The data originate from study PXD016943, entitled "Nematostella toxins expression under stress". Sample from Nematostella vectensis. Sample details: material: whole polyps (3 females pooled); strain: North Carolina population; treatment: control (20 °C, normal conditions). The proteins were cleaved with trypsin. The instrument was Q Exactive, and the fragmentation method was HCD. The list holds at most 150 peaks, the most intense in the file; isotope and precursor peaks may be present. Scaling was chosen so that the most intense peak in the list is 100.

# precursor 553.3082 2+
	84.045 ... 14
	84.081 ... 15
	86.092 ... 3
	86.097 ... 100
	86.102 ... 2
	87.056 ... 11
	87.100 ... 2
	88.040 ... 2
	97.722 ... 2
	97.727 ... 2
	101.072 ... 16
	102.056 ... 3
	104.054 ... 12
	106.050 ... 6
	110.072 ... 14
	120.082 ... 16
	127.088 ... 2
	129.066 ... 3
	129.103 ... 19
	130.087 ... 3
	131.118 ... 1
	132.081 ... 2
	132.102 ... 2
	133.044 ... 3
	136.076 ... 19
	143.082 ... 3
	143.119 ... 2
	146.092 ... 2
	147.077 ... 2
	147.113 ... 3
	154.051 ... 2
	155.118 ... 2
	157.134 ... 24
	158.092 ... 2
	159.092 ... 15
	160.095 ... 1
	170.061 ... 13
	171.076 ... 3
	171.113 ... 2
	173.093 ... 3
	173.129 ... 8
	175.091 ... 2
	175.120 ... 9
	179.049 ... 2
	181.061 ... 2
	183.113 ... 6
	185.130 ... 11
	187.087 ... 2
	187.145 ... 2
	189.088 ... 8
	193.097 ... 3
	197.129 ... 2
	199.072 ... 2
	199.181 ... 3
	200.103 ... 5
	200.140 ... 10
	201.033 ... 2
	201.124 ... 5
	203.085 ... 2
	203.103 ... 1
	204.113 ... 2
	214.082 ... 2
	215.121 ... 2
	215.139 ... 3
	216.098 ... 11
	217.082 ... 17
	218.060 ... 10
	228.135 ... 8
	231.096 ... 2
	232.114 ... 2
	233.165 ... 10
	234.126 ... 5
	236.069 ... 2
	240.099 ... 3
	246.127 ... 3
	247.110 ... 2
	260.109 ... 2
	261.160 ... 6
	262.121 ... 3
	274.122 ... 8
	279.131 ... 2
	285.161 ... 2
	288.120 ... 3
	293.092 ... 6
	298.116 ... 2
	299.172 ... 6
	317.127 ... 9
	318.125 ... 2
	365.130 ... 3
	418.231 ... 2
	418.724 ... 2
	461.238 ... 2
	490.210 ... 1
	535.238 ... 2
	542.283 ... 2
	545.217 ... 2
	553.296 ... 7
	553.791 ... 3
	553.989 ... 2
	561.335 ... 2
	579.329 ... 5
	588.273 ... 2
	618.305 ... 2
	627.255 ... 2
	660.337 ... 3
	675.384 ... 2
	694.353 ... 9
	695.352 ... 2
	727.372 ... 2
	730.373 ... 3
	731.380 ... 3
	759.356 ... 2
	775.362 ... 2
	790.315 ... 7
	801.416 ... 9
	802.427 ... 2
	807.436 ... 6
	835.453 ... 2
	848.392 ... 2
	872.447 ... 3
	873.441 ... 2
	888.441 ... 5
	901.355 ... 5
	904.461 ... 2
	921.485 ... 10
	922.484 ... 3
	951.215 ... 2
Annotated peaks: y1 at 147.11 | y4 at 579.33 | y5 at 694.35 | y6 at 807.44 | y7 at 921.49 | y7++ at 461.24 | b2 at 185.13 | b3 at 299.17 | y1-H2O at 129.10 | y1-NH3 at 130.09 | y7-NH3 at 904.46 | a2 at 157.13 | immonium E-H2O at 84.05 | immonium K-NH3 at 84.08 | immonium L/I at 86.10 | immonium N at 87.06 | immonium D at 88.04 | immonium E at 102.06 | immonium F at 120.08 | immonium L/I 13C at 87.10 | y5 13C at 695.35 | y7 13C at 922.48
Interpretation: ALNIDEFRK
Confidence: 95%
Runners-up: none close
Modifications: none
Elemental formula: C49H80N14O15
Matched intensity: 38%
Neutral mass: 1104.602 Da
Stretches of unproven order: A1-L2, E6-R8